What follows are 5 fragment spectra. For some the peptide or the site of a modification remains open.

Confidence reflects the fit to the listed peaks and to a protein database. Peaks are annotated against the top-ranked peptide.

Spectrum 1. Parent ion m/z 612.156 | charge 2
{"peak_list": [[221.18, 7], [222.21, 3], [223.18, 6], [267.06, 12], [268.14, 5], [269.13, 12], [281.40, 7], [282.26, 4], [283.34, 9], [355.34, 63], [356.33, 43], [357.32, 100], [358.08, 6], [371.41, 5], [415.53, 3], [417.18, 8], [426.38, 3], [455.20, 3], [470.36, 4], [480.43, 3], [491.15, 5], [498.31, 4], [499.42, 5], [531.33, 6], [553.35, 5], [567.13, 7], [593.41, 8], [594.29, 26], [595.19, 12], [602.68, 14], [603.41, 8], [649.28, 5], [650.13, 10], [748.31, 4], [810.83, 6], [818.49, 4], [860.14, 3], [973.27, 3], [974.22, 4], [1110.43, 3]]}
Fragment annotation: no ion series assigned
Leading candidate: none found

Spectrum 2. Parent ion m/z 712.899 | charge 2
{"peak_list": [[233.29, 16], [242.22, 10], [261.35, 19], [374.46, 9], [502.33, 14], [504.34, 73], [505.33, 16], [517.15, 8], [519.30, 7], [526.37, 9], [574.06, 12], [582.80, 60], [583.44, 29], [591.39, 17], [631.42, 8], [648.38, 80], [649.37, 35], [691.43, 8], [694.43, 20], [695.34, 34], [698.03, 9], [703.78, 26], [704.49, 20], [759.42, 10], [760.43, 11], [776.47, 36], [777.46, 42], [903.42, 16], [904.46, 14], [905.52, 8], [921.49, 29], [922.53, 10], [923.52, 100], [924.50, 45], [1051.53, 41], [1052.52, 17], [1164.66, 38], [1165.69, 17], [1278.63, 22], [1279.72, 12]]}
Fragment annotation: 242.22: b2; 502.33: b4-NH3; 504.34: y4; 505.33: y4 isotope; 519.30: b4; 583.44: b9²⁺ or y9-H2O²⁺; 703.78: prec-H2O²⁺; 903.42: b7-H2O; 921.49: b7; 922.53: b7 isotope; 1278.63: b10; 1279.72: b10 isotope
Leading candidate: IKNYRVFEDIK - toss-up, 45%

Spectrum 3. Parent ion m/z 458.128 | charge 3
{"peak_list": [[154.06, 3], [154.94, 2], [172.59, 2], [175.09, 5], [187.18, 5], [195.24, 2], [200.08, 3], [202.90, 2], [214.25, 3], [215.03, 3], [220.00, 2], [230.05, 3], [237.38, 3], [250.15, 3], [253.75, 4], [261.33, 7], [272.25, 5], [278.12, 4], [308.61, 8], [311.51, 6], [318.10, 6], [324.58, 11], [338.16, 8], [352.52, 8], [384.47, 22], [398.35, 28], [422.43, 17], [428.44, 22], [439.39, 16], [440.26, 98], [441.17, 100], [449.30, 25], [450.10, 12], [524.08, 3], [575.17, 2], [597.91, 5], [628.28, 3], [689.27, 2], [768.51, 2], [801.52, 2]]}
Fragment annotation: no ion series assigned
Leading candidate: unidentified

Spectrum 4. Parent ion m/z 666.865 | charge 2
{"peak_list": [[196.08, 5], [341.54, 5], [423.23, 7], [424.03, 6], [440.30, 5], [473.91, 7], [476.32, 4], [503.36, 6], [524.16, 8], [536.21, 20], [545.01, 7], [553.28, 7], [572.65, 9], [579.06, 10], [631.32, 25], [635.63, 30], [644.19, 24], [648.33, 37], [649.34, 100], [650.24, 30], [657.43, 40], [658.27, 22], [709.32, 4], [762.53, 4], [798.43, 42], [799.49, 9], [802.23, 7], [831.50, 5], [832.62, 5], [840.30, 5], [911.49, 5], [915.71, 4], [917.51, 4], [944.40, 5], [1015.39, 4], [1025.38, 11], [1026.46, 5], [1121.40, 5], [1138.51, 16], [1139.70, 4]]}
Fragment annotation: no ion series assigned
Leading candidate: unidentified

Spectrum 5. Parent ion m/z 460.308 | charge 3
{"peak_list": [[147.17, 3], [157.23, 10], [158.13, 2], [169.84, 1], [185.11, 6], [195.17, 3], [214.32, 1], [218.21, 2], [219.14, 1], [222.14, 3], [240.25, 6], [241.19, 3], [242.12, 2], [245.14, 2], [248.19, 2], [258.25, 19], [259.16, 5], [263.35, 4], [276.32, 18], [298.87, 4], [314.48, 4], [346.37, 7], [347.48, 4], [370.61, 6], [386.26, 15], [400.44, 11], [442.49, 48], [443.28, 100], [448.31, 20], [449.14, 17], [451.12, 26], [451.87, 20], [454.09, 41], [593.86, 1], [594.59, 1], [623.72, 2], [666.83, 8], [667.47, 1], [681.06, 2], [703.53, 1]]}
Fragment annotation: no ion series assigned
Leading candidate: no confident match

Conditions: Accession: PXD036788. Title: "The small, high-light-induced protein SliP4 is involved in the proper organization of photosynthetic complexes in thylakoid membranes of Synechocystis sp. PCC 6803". Species: Synechocystis sp. PCC 6803. The protease here was trypsin. What were the spectra measured on? LTQ Orbitrap Velos. Fragment m/z values are accurate only to about 0.5.